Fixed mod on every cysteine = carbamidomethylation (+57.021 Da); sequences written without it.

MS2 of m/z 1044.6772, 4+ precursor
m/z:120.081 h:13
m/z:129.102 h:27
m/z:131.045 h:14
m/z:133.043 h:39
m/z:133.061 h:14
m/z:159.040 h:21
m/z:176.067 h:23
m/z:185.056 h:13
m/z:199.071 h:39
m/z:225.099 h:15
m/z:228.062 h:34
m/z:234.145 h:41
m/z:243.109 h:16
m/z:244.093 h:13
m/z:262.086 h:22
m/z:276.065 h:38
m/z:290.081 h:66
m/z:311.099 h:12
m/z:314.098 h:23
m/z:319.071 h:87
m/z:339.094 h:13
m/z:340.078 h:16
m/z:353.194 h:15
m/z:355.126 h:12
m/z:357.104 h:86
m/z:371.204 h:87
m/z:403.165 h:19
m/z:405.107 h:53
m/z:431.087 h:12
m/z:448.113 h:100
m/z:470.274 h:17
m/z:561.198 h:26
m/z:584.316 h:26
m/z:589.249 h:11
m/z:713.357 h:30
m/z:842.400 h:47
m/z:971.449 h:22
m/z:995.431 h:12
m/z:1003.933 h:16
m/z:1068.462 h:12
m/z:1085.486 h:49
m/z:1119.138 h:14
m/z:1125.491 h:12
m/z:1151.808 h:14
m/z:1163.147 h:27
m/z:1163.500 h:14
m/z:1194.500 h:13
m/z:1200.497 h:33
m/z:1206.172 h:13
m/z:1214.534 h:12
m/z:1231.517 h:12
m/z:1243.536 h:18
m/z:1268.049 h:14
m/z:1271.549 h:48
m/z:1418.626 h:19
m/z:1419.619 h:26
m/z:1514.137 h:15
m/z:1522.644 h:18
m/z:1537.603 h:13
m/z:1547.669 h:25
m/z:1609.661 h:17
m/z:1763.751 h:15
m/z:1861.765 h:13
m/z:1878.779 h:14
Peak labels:
120.08: imm(F)
129.10: y1-H2O
131.05: a1
133.04: imm(C(cam))
159.04: b1
225.10: int(HS)
234.15: y2
243.11: int(NQ)
244.09: int(EN)
262.09: int(CE-CO)
290.08: int(CE)
319.07: b2
353.19: y3-H2O
371.20: y3
403.17: int(CEL)
448.11: b3
470.27: y4
561.20: b4
584.32: y5
713.36: y6
842.40: y7
971.45: y8
995.43: y17-NH3++
1003.93: y17++
1068.46: y9-NH3
1085.49: y9
1214.53: y10
1243.54: y32+++
1268.05: y22++
1271.55: y11
1418.63: y12
1419.62: y12 isotope
1514.14: y26-NH3++
1522.64: y26++
1537.60: b26-NH3++
1547.67: y13
1763.75: y15
1861.77: y16-NH3
1878.78: y16
Candidate peptides: {"(+43.01)-DCELENQEAHEQDGNDELKDSEEFGENEEENVHSK": 0.99}
PTMs: carbamylation on the N-terminus
Theoretical neutral mass: 4174.6690 Da
Intensity explained: 66%
Backbone bonds with an ion: 21 of 34
Protein match: SAFB-like transcription modulator (SLTM, Q9NWH9)
Protein's organism: Homo sapiens
Neutral mass: 4174.680 Da
Stretches of unproven order: E5-A9, H10-D13, G14-L18, S21-E22, S34-K35

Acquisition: Sample organism: Homo sapiens. Recorded for this sample: clinical group: histologically normal; time: adult; material: CD4+ T cells; extract: basic reversed-phase peptide fractionation; method: basic reversed-phase fractionation, LTQ Orbitrap Elite; fraction: 13. For digestion, trypsin was used. Frag. method: HCD.